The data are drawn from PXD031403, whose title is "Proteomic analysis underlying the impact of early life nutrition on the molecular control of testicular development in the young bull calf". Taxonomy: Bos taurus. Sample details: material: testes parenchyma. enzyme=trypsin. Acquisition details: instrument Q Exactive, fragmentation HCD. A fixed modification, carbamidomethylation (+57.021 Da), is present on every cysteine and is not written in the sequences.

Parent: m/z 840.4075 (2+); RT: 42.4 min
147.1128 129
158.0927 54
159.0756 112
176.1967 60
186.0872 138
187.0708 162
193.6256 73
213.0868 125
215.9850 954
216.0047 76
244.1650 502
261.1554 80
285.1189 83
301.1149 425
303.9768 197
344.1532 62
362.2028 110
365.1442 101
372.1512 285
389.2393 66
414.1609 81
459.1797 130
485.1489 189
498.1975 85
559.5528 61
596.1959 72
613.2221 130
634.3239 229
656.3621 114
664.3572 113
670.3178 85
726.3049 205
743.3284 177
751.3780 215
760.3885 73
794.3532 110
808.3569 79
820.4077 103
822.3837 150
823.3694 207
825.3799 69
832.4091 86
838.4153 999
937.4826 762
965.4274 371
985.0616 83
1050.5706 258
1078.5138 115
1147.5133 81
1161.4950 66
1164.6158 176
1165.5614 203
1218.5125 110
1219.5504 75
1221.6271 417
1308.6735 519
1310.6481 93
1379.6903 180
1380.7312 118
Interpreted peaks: 147.1128: y1 +K; 389.2393: y3 +LE; 664.3572: y6 +SST; 751.3780: y7 +S; 838.4153: y8 +S; 937.4826: y9 +V; 1050.5706: y10 +L; 1164.6158: y11 +N; 1221.6271: y12 +G; 1308.6735: y13 +S; 1379.6903: y14 +A; 187.0708: b2 +DA; 301.1149: b3 +N; 372.1512: b4 +A; 459.1797: b5 +S; 743.3284: b8 +GNL; 820.4077: y8-H2O; 498.1975: b6-H2O; 613.2221: b7-NH3; 726.3049: b8-NH3; 825.3799: b9-NH3; 159.0756: a2; 158.0927: int. AN-CO; 186.0872: int. AN
Possible sequences:
- DANASGNLVSSSSTLEK, 99%
Mods: none
Chemical formula: C67H114N20O30
Calculated monoisotopic mass: 1678.8010 Da
Precursor mass error: -0.3 ppm
Intensity explained: 53%
Source protein: Pro-apoptotic WT1 regulator (PAWR, A0AAA9SBK0)